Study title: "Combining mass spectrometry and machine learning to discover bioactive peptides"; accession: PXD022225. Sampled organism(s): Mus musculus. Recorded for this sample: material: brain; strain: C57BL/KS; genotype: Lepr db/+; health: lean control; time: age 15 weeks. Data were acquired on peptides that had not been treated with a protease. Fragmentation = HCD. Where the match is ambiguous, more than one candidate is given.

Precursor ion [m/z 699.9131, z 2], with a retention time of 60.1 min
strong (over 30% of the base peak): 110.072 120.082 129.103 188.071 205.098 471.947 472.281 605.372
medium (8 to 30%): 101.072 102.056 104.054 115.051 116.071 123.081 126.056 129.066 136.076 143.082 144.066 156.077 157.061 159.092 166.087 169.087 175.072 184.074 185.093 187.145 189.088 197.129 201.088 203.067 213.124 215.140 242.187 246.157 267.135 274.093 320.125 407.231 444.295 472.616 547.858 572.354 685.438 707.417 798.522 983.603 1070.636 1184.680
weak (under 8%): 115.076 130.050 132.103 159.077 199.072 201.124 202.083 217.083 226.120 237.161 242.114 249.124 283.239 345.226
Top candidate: LTNSGQLLQVVRA, fairly high
Calculated monoisotopic mass: 1397.7991 Da
Species: Mus musculus
Peak labels: 101.072 imm Q, 215.140 b2, 246.157 y2, 685.438 y6, 187.145 a2, 798.522 y7, 572.354 y5, 983.603 y9, 1070.636 y10, 1184.680 y11, 444.295 y4, 197.129 b2-H2O, 345.226 y3